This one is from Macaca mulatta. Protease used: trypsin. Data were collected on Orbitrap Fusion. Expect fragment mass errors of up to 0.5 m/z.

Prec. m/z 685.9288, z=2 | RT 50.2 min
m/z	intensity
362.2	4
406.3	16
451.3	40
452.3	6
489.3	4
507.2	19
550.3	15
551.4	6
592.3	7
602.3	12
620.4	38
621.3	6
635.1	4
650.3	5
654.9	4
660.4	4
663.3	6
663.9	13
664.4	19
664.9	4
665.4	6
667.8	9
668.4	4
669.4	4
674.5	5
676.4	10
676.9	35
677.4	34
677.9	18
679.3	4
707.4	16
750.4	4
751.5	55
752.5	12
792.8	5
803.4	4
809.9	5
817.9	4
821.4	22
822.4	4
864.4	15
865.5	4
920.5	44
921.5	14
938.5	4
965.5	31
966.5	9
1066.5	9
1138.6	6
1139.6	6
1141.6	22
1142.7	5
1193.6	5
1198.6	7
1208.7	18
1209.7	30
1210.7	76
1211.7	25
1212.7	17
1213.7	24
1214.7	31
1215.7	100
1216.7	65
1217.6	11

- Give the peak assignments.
  451.3 → y1
550.3 → y2
664.4 → y3
751.5 → y4
864.4 → y5
965.5 → y6
406.3 → b1
507.2 → b2
620.4 → b3
707.4 → b4
821.4 → b5
920.5 → b6
489.3 → b2-H2O
602.3 → b3-H2O
803.4 → b5-H2O
592.3 → a3
676.9 → precursor-H2O++
452.3 → y1 isotope
551.4 → y2 isotope
621.3 → b3 isotope
752.5 → y4 isotope
822.4 → b5 isotope
865.5 → y5 isotope
921.5 → b6 isotope
966.5 → y6 isotope

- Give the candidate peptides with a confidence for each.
  (+304.21)-TTISNVK(+304.21) (confidence 0.99)

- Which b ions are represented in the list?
  b1, b2, b3, b4, b5 and b6.